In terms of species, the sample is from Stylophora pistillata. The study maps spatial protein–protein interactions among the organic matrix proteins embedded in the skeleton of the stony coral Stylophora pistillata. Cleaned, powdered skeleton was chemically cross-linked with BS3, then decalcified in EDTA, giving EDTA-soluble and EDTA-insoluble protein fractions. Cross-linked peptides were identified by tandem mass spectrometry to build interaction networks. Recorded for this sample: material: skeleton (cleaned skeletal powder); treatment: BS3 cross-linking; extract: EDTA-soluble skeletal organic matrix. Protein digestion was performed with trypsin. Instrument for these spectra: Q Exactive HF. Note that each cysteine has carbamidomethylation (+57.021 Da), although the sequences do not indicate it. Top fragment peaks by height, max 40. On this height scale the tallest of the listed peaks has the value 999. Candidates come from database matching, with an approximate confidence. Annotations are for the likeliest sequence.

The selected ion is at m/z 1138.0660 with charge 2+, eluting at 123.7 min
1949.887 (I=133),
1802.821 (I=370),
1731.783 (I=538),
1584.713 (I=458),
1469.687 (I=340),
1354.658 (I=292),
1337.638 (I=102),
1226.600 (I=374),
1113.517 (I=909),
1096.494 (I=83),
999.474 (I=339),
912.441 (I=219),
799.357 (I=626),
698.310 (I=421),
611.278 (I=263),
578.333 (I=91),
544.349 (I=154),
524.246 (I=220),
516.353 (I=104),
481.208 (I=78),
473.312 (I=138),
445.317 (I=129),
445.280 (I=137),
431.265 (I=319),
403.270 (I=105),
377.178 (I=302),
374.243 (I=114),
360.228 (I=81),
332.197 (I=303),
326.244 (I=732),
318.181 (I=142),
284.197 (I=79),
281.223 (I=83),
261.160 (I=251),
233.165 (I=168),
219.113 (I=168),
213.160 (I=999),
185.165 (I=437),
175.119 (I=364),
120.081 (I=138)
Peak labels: -
Best hit: not identified
Measured neutral mass: 2274.117 Da